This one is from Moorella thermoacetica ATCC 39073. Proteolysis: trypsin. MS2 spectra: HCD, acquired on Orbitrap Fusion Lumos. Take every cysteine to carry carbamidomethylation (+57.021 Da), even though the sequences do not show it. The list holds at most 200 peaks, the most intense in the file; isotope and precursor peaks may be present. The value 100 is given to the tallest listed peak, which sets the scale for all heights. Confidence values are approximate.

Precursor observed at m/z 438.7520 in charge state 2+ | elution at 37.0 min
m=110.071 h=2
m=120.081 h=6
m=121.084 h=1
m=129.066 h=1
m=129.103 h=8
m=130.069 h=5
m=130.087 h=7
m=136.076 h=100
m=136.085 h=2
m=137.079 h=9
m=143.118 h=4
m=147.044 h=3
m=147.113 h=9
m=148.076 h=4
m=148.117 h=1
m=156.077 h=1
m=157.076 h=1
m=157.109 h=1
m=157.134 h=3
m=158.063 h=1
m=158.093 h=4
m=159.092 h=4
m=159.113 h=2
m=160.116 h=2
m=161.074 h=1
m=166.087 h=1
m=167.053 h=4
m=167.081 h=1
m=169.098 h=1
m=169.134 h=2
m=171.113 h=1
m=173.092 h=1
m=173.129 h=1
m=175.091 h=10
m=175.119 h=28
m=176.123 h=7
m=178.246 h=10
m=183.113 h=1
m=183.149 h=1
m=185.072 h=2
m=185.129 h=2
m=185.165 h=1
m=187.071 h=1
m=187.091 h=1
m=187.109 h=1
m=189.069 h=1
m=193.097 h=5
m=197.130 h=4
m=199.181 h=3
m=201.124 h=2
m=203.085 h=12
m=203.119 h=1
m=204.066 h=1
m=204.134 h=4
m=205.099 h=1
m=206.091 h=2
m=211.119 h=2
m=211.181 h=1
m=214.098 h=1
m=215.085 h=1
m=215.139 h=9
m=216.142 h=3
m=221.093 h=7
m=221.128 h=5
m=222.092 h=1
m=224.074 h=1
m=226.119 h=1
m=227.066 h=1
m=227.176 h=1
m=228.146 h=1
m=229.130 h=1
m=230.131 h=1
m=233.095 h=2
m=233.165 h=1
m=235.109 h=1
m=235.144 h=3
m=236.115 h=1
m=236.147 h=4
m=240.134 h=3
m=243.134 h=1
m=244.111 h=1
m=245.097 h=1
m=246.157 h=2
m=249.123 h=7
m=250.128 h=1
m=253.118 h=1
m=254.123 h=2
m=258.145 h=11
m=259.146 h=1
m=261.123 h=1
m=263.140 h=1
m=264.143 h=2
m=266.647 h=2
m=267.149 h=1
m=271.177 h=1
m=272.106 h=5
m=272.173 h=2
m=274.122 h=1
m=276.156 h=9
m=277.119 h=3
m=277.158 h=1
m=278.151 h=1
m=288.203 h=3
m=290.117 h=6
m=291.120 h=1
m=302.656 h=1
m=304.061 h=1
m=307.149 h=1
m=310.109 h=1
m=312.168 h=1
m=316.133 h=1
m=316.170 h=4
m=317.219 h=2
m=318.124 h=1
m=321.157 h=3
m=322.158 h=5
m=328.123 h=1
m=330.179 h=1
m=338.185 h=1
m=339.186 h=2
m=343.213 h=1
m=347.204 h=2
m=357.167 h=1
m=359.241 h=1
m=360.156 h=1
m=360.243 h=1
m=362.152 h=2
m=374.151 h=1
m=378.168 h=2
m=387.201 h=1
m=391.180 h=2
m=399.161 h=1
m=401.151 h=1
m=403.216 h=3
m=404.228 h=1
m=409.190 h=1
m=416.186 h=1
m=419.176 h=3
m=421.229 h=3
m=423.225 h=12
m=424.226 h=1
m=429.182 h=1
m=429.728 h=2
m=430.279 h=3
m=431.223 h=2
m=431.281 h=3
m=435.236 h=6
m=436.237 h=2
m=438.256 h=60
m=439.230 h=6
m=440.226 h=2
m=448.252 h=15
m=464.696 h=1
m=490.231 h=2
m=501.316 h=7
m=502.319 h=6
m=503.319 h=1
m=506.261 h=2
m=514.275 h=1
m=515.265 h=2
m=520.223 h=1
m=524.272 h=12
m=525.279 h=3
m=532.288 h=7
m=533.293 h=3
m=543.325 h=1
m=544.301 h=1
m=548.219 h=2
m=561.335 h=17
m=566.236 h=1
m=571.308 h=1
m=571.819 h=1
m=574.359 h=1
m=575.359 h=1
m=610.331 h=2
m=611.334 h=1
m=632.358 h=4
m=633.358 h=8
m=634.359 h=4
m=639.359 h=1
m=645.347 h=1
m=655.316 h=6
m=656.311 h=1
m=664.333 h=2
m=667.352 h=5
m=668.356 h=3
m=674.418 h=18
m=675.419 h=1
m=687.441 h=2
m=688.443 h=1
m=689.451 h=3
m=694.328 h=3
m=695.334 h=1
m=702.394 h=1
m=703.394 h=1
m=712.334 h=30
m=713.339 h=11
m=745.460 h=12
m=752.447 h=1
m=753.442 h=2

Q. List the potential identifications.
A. MALLTTAR
Estimated confidence: 0.99
Close rivals: none in contention

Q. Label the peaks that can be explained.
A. 175.119 is y1 | 674.418 is y6 | 561.335 is y5 | 448.252 is y4 | 203.085 is b2 | 745.460 is y7 | 175.091 is a2 | 176.123 is y1 13C | 158.093 is y1-NH3 | 316.170 is b3 | 347.204 is y3 | 246.157 is y2 | 185.072 is b2-H2O | 431.223 is y4-NH3 | 330.179 is y3-NH3 | 675.419 is y6 13C | 229.130 is y2-NH3 | 228.146 is y2-H2O | 543.325 is y5-H2O | 157.109 is y1-H2O

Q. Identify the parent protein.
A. UDP-N-acetylglucosamine 1-carboxyvinyltransferase (murA, Q2RFY2), residues 312 to 319 (shared; other genes: 1).

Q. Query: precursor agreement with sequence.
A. The error is -0.5 ppm relative to the theoretical m/z of 438.7522.

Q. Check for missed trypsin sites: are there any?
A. No missed cleavages.

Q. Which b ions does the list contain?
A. b2 and b3.